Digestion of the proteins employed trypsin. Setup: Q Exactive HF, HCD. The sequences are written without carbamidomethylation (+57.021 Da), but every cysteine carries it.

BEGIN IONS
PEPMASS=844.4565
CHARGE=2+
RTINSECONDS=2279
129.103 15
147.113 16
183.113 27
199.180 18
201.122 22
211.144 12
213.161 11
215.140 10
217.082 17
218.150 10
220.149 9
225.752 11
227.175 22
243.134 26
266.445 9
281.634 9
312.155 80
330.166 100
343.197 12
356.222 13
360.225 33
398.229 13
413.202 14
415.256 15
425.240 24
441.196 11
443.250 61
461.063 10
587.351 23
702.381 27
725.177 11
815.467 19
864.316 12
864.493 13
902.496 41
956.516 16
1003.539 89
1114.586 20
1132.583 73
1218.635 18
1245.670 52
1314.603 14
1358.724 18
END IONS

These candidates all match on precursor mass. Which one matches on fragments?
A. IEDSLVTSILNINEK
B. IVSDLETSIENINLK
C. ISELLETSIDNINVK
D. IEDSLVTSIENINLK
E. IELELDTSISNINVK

ISELLETSIDNINVK, option C. Matched b and y ions: 2 for A, 2 for B, 12 for C, 2 for D and 5 for E.

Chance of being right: 0.99
Assigned peaks: 330.166 b3, 1003.539 y9, 312.155 b3-H2O, 1132.583 y10, 443.250 b4, 1245.670 y11, 902.496 y8, 360.225 y3, 183.113 b2-H2O, 702.381 y6, 243.134 EL internal, 425.240 b4-H2O, 587.351 y5, 201.122 b2, 227.175 LL internal, 815.467 y7, 199.180 LL-CO internal, 217.082 SE internal, 147.113 y1, 129.103 y1-H2O, 415.256 a4, 343.197 y3-NH3, 215.140 EL-CO internal